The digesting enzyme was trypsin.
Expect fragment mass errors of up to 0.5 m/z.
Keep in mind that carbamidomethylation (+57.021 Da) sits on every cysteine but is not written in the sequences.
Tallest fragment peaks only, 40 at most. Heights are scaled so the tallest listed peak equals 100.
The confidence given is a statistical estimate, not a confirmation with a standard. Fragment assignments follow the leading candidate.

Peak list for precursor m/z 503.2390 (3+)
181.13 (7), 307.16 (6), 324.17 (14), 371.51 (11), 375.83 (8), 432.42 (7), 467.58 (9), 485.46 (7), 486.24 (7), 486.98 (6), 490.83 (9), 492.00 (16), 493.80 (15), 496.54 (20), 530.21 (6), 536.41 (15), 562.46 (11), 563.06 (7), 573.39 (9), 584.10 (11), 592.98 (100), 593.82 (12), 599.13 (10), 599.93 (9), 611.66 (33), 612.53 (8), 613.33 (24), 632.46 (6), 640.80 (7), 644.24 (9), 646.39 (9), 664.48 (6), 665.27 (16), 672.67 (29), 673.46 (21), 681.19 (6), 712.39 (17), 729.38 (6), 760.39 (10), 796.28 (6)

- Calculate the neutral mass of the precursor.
  In daltons, 1506.695, from (m/z − 1.00728) × 3.

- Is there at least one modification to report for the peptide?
  No, none to report.

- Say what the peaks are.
  y3^2 +ITK	181.13
y5 +DH	613.33
y6 +V	712.39
y9^2 +NNM	536.41
y10^2 +L	592.98
b2 +YC	324.17
b5 +LNN	665.27
b6 +M	796.28
b11^2	681.19

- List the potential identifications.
  1. YCLNNMVDHITK - very strong

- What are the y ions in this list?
  y3, y5, y6, y9 and y10.

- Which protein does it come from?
  NADH dehydrogenase [ubiquinone] 1 alpha subcomplex subunit 9, mitochondrial (A0A8W8N6W0), residues 285 to 296 (other genes whose proteins hold it: 4).